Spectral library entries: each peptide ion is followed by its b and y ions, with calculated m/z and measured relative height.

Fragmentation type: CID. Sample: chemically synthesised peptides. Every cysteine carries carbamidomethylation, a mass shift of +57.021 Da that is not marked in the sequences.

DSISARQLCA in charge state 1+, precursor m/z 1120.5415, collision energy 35
316.150; 1 b3
363.170; 1 y3
403.182; 1 b4
474.219; 1 b5
491.228; 1 y4
630.321; 6 b6
647.329; 1 y5
718.366; 1 y6
758.379; 1 b7
805.398; 1 y7
871.463; 2 b8
918.483; 2 y8
1005.515; 100 y9
1031.494; 6 b9

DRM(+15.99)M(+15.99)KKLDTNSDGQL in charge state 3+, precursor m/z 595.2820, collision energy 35
260.160; 1 y2
272.135; 1 b2
317.182; 1 y3
347.654; 1 b5^2+
411.702; 1 b6^2+
419.171; 1 b3
432.209; 1 y4
468.244; 3 b7^2+
519.241; 3 y5
525.757; 8 b8^2+
545.772; 45 y10^2+
566.206; 1 b4
576.281; 3 b9^2+
633.284; 5 y6
633.302; 5 b10^2+
676.818; 10 b11^2+
694.301; 1 b5
734.332; 44 y7
734.332; 44 b12^2+
762.843; 11 b13^2+
822.396; 1 b6
826.872; 100 b14^2+
849.358; 1 y8
935.480; 1 b7
962.443; 1 y9
1050.507; 1 b8
1090.537; 1 y10
1218.632; 1 y11

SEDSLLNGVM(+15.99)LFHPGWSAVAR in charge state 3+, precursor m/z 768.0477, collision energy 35
217.082; 1 b2
246.156; 1 y2
252.150; 1 y5^2+
332.109; 4 b3
345.190; 1 y6^2+
345.224; 1 y3
416.262; 1 y4
419.141; 2 b4
422.227; 2 y8^2+
490.757; 22 y9^2+
503.294; 1 y5
532.225; 10 b5
564.291; 7 y10^2+
620.833; 7 y11^2+
645.309; 11 b6
689.373; 2 y6
694.351; 25 y12^2+
730.348; 4 b13^2+
743.885; 14 y13^2+
746.394; 7 y7
759.352; 14 b7
772.396; 2 y14^2+
807.385; 1 b15^2+
816.373; 2 b8
829.417; 100 y15^2+
843.447; 13 y8
885.959; 100 y16^2+
900.425; 1 b16^2+
915.442; 3 b9
942.501; 14 y17^2+
943.941; 4 b17^2+
979.459; 1 b18^2+
980.506; 6 y9
986.017; 16 y18^2+
1062.477; 2 b10
1064.512; 1 b20^2+
1108.052; 1 y20^2+
1127.574; 1 y10
1175.561; 1 b11
1240.659; 1 y11
1322.630; 5 b12
1459.689; 1 b13

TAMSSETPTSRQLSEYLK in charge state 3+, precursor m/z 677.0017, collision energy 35
212.134; 1 y3^2+
260.197; 1 y2
304.133; 2 b3
320.171; 1 y5^2+
391.165; 2 b4
423.260; 1 y3
478.197; 1 b5
552.303; 1 y4
562.309; 1 y9^2+
575.264; 1 b11^2+
607.239; 3 b6
612.833; 1 y10^2+
639.293; 3 b12^2+
639.335; 3 y5
661.359; 14 y11^2+
695.835; 1 b13^2+
708.287; 2 b7
711.883; 13 y12^2+
739.351; 1 b14^2+
752.419; 1 y6
776.404; 15 y13^2+
803.872; 2 b15^2+
805.340; 1 b8
819.920; 27 y14^2+
863.436; 76 y15^2+
880.477; 1 y7
885.404; 3 b16^2+
928.957; 100 y16^2+
993.419; 1 b10
1036.579; 1 y8
1123.611; 1 y9
1149.521; 1 b11
1224.658; 1 y10
1390.663; 1 b13
1551.801; 1 y13

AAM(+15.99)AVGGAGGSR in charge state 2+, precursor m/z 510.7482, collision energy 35
175.119; 7 y1
252.630; 1 y6^2+
262.151; 4 y2
281.141; 1 y7^2+
290.117; 8 b3
319.172; 8 y3
361.154; 25 b4
366.193; 1 y9^2+
376.194; 21 y4
439.711; 41 y10^2+
447.231; 10 y5
460.222; 70 b5
475.230; 22 y11^2+
504.252; 65 y6
517.244; 8 b6
561.274; 100 y7
574.265; 6 b7
645.302; 33 b8
660.342; 25 y8
702.324; 10 b9
731.379; 22 y9
759.345; 8 b10
846.377; 6 b11
878.415; 1 y10
949.452; 1 y11

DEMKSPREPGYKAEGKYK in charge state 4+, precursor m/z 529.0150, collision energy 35
208.783; 1 y5^3+
232.462; 1 y6^3+
245.077; 27 b2
248.150; 1 y4^2+
275.161; 1 y7^3+
282.138; 1 b7^3+
296.126; 1 b5^2+
310.176; 6 y2
312.671; 1 y5^2+
325.152; 1 b8^3+
329.515; 1 y8^3+
344.652; 1 b6^2+
348.190; 15 y6^2+
348.522; 15 y9^3+
357.503; 1 b9^3+
376.117; 5 b3
376.510; 5 b10^3+
380.873; 1 y10^3+
412.237; 3 y7^2+
430.864; 2 b11^3+
438.271; 2 y3
473.563; 9 b12^3+
487.224; 40 b8^2+
493.769; 8 y8^2+
495.293; 12 y4
497.242; 30 b13^3+
504.212; 9 b4
508.272; 29 y13^3+
537.283; 9 y14^3+
540.256; 5 b14^3+
559.263; 5 b15^3+
564.261; 8 b10^2+
570.806; 22 y10^2+
579.981; 16 y15^3+
591.244; 6 b5
601.961; 34 b16^3+
623.661; 85 y16^3+
624.335; 74 y5
635.327; 2 y11^2+
645.793; 36 b11^2+
656.316; 100 b17^3+
688.297; 4 b6
695.372; 22 y6
709.840; 45 b12^2+
713.378; 2 y12^2+
745.359; 3 b13^2+
761.904; 2 y13^2+
805.420; 14 y14^2+
809.880; 4 b14^2+
823.467; 1 y7
838.391; 2 b15^2+
844.398; 1 b7
869.468; 1 y15^2+
902.438; 2 b16^2+
934.988; 1 y16^2+
973.441; 2 b8
986.531; 1 y8
1043.552; 1 y9
1070.494; 1 b9
1127.515; 1 b10
1140.605; 1 y10
1269.647; 1 y11
1290.578; 1 b11

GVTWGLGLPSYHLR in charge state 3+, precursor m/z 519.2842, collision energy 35
157.097; 2 b2
175.119; 1 y1
213.135; 1 y3^2+
258.145; 5 b3
288.203; 3 y2
338.182; 1 y5^2+
386.709; 24 y6^2+
425.262; 2 y3
443.251; 9 y7^2+
444.224; 9 b4
471.761; 30 y8^2+
501.246; 16 b5
528.303; 8 y9^2+
556.814; 68 y10^2+
588.325; 1 y4
614.330; 7 b6
634.825; 1 b12^2+
649.854; 51 y11^2+
671.351; 4 b7
675.357; 1 y5
691.367; 2 b13^2+
700.378; 100 y12^2+
772.410; 5 y6
784.435; 3 b8
881.488; 1 b9
942.516; 1 y8
968.520; 1 b10
1112.621; 1 y10

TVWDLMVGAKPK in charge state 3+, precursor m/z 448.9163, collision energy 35
147.113; 1 y1
201.123; 100 b2
222.152; 1 y4^2+
244.166; 3 y2
250.663; 4 y5^2+
300.197; 6 y6^2+
365.718; 5 y7^2+
387.203; 5 b3
422.260; 14 y8^2+
443.298; 8 y4
479.773; 19 y9^2+
500.319; 21 y5
502.230; 3 b4
551.292; 3 b10^2+
599.388; 7 y6
615.314; 8 b5
622.347; 14 y11^2+
730.428; 2 y7
746.354; 10 b6
843.512; 1 y8
845.423; 1 b7
902.444; 1 b8
958.539; 1 y9
973.481; 2 b9

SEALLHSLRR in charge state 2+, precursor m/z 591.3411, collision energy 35
175.119; 9 y1
217.082; 12 b2
288.119; 22 b3
326.177; 4 b6^2+
331.220; 1 y2
334.701; 6 y5^2+
369.693; 1 b7^2+
391.243; 7 y6^2+
401.203; 10 b4
426.235; 1 b8^2+
444.304; 3 y3
447.785; 5 y7^2+
483.304; 100 y8^2+
504.285; 3 b9^2+
514.287; 18 b5
531.336; 9 y4
547.825; 2 y9^2+
651.346; 34 b6
668.395; 10 y5
738.378; 4 b7
781.479; 4 y6
851.462; 3 b8
894.563; 1 y7
965.600; 3 y8
1007.563; 33 b9
1094.643; 1 y9

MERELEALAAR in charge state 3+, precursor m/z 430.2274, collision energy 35
159.100; 1 y3^2+
175.119; 9 y1
209.099; 1 b3^2+
215.642; 12 y4^2+
246.156; 21 y2
251.161; 13 y5^2+
261.090; 5 b2
273.621; 1 b4^2+
315.682; 2 y6^2+
317.193; 100 y3
330.163; 11 b5^2+
372.224; 2 y7^2+
394.684; 57 b6^2+
417.191; 6 b3
430.203; 1 b7^2+
430.277; 1 y4
486.745; 26 b8^2+
501.314; 53 y5
514.796; 22 y9^2+
522.263; 7 b9^2+
546.234; 4 b4
557.782; 1 b10^2+
579.317; 35 y10^2+
630.357; 9 y6
659.318; 12 b5
743.441; 1 y7
788.361; 15 b6
859.398; 18 b7
872.484; 1 y8
972.482; 1 b8